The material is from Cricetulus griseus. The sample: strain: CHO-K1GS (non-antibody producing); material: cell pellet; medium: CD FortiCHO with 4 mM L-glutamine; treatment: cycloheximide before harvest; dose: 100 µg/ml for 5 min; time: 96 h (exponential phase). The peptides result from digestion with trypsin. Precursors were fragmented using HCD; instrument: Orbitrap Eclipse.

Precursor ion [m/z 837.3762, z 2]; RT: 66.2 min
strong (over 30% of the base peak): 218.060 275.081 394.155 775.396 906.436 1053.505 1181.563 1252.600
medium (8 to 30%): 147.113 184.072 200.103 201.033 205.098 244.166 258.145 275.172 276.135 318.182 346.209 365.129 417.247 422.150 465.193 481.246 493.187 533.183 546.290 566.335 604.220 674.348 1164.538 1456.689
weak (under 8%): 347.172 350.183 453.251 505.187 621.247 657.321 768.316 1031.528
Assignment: GC(cam)GFAQFMTQEAAQK, probability 99%
Calculated monoisotopic mass: 1672.7338 Da; Precursor error: +2.4 ppm; Share of listed intensity explained: 85%; Cleavages seen: 13 of 14; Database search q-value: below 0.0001; Observed mass: 1672.738 Da; Order taken from the database: G1-C2
Explained peaks: y1+ = 147.113 | y2+ = 275.172 | y3+ = 346.209 | y4+ = 417.247 | y5+ = 546.290 | y6+ = 674.348 | y7+ = 775.396 | y8+ = 906.436 | y9+ = 1053.505 | y10+ = 1181.563 | y11+ = 1252.600 | y13+ = 1456.689 | b2+ = 218.060 | b3+ = 275.081 | b4+ = 422.150 | b5+ = 493.187 | b6+ = 621.247 | b7+ = 768.316 | y2-NH3+ = 258.145 | y6-NH3+ = 657.321 | y10-NH3+ = 1164.538 | b6-NH3+ = 604.220 | a4+ = 394.155 | a5+ = 465.193 | int. AQ = 200.103 | int. GF = 205.098 | int. QF = 276.135 | int. FAQ = 347.172 | int. C(cam)GF = 365.129